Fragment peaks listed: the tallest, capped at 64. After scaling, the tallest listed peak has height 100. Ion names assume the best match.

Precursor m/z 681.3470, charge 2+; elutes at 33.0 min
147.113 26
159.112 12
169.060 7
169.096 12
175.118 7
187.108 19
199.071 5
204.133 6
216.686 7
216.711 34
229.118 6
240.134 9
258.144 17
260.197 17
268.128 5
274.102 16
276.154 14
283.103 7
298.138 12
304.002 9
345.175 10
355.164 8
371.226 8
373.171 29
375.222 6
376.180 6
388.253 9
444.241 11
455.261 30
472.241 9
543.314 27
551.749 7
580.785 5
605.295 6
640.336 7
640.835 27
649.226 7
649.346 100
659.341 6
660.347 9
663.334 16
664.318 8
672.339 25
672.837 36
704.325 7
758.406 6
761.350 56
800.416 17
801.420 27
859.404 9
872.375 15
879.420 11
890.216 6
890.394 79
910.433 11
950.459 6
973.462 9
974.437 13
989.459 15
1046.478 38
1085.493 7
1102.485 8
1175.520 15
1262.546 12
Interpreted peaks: 147.113 (y1 +K) | 260.197 (y2 +L) | 388.253 (y3 +Q) | 859.404 (b7) | 974.437 (b8 +D) | 1102.485 (b9 +Q) | 551.749 (b9^2) | 371.226 (y3-NH3) | 910.433 (b8-CH4SO) | 649.346 (precursor-CH4SO^2) | 672.339 (precursor-H2O^2) | 672.837 (precursor-NH3^2)
Hits:
- QRM(ox)ENALDQLK	90%
Modified residues: oxidation on M3; Precursor mass error: +1.9 ppm; Matched intensity: 26%; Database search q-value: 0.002; Protein's organism: Bos taurus; Order not shown by the fragments: Q1-L7

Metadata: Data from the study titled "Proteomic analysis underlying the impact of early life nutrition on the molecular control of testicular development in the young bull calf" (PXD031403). Origin (species): Bos taurus. Sample conditions: material: testes parenchyma. The digest was prepared with trypsin. The peptide ions were fragmented by HCD; the mass spectrometer was Q Exactive.